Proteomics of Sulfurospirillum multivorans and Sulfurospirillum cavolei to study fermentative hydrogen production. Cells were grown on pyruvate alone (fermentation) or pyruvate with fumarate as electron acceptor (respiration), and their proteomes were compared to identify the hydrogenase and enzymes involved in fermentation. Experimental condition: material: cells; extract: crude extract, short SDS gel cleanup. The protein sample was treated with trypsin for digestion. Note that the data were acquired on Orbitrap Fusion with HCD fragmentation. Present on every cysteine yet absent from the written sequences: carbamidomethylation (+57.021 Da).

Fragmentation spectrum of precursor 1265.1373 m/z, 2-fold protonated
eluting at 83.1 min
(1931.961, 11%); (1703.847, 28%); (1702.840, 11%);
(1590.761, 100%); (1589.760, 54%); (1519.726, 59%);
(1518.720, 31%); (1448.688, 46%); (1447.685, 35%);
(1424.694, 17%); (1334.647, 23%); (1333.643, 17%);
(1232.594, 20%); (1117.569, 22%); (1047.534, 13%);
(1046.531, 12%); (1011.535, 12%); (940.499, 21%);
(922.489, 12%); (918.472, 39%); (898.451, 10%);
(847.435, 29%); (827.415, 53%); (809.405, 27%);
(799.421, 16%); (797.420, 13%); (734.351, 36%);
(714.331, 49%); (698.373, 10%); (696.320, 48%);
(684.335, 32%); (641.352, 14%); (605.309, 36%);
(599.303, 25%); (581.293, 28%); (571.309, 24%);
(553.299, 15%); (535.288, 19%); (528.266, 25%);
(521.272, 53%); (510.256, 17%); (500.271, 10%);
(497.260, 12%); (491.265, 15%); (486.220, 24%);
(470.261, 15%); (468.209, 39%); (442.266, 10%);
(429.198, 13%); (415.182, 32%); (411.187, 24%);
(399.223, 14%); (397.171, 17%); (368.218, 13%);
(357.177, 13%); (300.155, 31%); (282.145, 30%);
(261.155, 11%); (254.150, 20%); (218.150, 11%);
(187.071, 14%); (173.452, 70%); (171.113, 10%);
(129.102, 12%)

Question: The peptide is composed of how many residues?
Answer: The peptide has 24 residues.

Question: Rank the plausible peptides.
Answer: EGIEGIDLIAANTDAQALENCLAK - 90%

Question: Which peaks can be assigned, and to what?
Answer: {"218.150": "y2", "491.265": "y4", "605.309": "y5", "734.351": "y6", "847.435": "y7", "918.472": "y8", "1046.531": "y9", "1117.569": "y10", "1232.594": "y11", "1333.643": "y12", "1447.685": "y13", "1518.720": "y14", "1589.760": "y15", "1702.840": "y16", "187.071": "b2", "300.155": "b3", "429.198": "b4", "486.220": "b5", "599.303": "b6", "714.331": "b7", "827.415": "b8", "940.499": "b9", "1011.535": "b10", "129.102": "y1-H2O", "282.145": "b3-H2O", "411.187": "b4-H2O", "468.209": "b5-H2O", "581.293": "b6-H2O", "696.320": "b7-H2O", "809.405": "b8-H2O", "922.489": "b9-H2O", "571.309": "a6", "799.421": "a8", "171.113": "internal GI", "357.177": "internal LEN", "399.223": "internal GIDL", "415.182": "internal EGID", "1047.534": "y9 isotope", "1334.647": "y12 isotope", "1448.688": "y13 isotope", "1590.761": "y15 isotope"}

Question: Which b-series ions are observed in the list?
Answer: b2, b3, b4, b5, b6, b7, b8, b9 and b10.

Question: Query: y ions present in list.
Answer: y2, y4, y5, y6, y7, y8, y9, y10, y11, y12, y13, y14, y15 and y16.

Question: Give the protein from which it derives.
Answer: Cell division protein FtsZ (ftsZ, A0AA86AMK4, Sulfurospirillum multivorans), residues 36 to 59.

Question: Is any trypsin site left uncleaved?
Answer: No missed sites.